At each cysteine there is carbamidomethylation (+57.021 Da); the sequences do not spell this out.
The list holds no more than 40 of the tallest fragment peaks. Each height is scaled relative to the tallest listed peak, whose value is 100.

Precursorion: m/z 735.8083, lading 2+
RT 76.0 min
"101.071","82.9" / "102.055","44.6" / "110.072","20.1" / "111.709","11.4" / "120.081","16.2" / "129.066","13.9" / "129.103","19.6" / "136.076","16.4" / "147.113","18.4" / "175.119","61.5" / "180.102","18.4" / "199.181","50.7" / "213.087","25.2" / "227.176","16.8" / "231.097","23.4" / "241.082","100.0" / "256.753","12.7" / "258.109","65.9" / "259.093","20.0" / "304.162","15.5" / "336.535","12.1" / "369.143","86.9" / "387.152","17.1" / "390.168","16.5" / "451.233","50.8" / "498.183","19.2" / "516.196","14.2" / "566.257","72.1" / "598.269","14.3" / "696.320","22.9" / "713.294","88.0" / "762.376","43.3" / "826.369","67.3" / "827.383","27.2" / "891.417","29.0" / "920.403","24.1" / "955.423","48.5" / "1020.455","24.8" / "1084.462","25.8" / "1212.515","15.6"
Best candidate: EEQEELM(ox)DFER
Estimated confidence: secure
Lower-ranked matches: -
Modified residues: oxidation on M7 | Taxon: Homo sapiens | Measured neutral mass: 1469.602 Da | Residues whose order the peaks leave open: E5-L6
Fragment annotation: y1 +R (175.119); y2 +E (304.162); y3 +F (451.233); y4 +D (566.257); y5 +M(ox) (713.294); y7 +EL (955.423); y8 +E (1084.462); y9 +Q (1212.515); b2 +EE (259.093); b3 +Q (387.152); b4 +E (516.196); y6-CH4SO (762.376); y7-CH4SO (891.417); b2-H2O (241.082); b3-H2O (369.143); b4-H2O (498.183); a1 (102.055); a2 (231.097); int. EQ (258.109); int. ELM(ox) (390.168); imm(Q) (101.071); imm(F) (120.081)

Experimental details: The sample analysed here came from Homo sapiens. Enzymatic digestion was performed using trypsin. Note that fragmentation was by HCD.